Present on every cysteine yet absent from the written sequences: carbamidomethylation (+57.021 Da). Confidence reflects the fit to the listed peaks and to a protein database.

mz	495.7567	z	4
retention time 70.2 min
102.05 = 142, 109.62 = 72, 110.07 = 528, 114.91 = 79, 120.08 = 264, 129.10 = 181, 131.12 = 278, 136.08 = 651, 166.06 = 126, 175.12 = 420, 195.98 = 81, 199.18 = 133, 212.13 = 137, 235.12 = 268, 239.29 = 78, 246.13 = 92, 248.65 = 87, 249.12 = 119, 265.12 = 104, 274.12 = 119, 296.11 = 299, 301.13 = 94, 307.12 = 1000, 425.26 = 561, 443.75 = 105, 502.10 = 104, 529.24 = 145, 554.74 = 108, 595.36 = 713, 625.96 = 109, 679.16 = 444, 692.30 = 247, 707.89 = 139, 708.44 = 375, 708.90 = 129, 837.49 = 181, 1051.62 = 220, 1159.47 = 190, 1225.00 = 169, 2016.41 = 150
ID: ICYEPHETLEIVAHIR 99%
PTMs: only the fixed ones
Elemental formula: C88H138N24O26S
Monoisotopic mass: 1978.9935 Da
Matched intensity: 44%
Backbone bonds with an ion: 8 of 15
Organism: Drosophila melanogaster
Order taken from the database: I1-C2, Y3-E4, P5-E7, T8-L9, E10-I11, H14-I15
Explained peaks: 102.05 -> immonium E, 110.07 -> immonium H, 136.08 -> immonium Y, 175.12 -> y1, 235.12 -> internal PH, 246.13 -> a2, 248.65 -> y4++, 274.12 -> b2, 425.26 -> y3, 595.36 -> y5, 707.89 -> y12++, 837.49 -> y7, 1051.62 -> y9

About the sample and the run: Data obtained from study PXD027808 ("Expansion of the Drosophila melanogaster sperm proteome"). The sample derives from Drosophila melanogaster. Recorded for this sample: strain: w1118; material: sperm from seminal vesicles; time: 7 days old; medium: cornmeal medium. The proteins had been digested by trypsin. Mass spectrometer used: Q Exactive.